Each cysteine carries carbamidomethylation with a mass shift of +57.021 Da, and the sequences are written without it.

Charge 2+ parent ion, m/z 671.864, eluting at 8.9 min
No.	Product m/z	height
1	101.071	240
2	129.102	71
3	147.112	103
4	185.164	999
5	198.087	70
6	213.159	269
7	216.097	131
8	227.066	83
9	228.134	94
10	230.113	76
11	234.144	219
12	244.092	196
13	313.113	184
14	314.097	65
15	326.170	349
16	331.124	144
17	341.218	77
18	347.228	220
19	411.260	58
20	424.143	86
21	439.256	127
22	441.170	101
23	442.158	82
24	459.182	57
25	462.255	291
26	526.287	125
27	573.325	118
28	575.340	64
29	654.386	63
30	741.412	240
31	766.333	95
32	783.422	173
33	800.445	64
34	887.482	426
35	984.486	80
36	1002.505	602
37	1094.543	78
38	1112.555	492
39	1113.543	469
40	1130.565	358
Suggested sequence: LVQDSQPLDLSK
Probability: 0.99
Formula: C58H99N15O21
Explained intensity: 85%
Cleavages seen: 9 of 11
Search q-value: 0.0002
Neutral mass: 1341.713 Da
Peak assignments:
ion	m/z
y(1)+	147.112
y(2)+	234.144
y(3)+	347.228
y(4)+	462.255
y(5)+	575.340
y(7)+	800.445
y(8)+	887.482
y(9)+	1002.505
y(10)+	1130.565
b(2)+	213.159
b(3)+	341.218
y(1)-H2O+	129.102
y(6)-H2O+	654.386
y(7)-NH3+	783.422
y(10)-H2O+	1112.555
y(10)-NH3+	1113.543
a(2)+	185.164
int(SQ-H2O)	198.087
int(SQ)	216.097
int(VQ)	228.134
int(QD)	244.092
int(QDS-H2O)	313.113
int(PLD)	326.170
int(QDS)	331.124
int(PLDL)	439.256
int(QDSQ)	459.182
int(PLDLS)	526.287
imm Q	101.071

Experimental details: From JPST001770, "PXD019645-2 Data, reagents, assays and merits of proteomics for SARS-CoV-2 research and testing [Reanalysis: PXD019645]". Protease used: trypsin. Instrument for these spectra: Orbitrap Fusion Lumos.